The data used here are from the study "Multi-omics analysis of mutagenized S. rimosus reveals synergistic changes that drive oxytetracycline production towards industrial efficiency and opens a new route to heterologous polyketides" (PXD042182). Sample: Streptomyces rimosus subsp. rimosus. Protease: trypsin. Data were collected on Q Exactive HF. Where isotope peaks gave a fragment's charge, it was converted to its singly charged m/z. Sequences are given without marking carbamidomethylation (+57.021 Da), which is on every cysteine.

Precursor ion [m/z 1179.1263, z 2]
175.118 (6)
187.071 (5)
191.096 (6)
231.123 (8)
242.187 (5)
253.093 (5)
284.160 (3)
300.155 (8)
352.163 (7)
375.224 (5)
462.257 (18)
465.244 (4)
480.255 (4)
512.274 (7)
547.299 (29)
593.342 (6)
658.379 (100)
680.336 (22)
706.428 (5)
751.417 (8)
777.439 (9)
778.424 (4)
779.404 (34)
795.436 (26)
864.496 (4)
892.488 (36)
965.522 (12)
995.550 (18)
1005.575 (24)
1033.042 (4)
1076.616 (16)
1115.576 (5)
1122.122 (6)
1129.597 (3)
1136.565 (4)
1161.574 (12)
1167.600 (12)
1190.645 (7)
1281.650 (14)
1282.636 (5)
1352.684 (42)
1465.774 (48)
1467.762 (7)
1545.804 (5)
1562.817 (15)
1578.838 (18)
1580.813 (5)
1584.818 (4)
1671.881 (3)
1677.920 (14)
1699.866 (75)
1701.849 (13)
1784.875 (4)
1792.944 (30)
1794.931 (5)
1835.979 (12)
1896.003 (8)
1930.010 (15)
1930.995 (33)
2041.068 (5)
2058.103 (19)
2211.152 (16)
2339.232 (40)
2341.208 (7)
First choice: DAIKHDVILANGDTVHPVSVEK
P(correct): 99%
Formula: C103H169N29O34
Mass error: -0.3 ppm
Share of listed intensity explained: 76%
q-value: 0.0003
Species: Streptomyces rimosus
Neutral mass: 2356.238 Da
Peak annotations: 658.379: y6+, 1699.866: b16+, 1465.774: y14+, 1352.684: y13+, 892.488: b8+, 779.404: b7+, 1792.944: y17+, 547.299: b5-H2O+, 795.436: y7+, 1005.575: b9+, 680.336: b6+, 2058.103: y19+, 1578.838: y15+, 462.257: y4+, 995.550: y9+, 1076.616: b10+, 2211.152: b21+, 1930.010: y18+, 1562.817: b15+, 1677.920: y16+, 1281.650: y12+, 1167.600: y11+, 1896.003: b18+, 300.155: b3+, 352.163: int. HDV, 512.274: int. PVSVE, 1190.645: b11+, 2041.068: y19-NH3+, 242.187: int. IK, 187.071: b2+, 1545.804: b15-NH3+, 375.224: y3+, 253.093: int. HD, 480.255: int. KHDV, 864.496: a8+, 1033.042: b20-NH3++, 465.244: int. HDVI, 1671.881: a16+, 284.160: int. PVS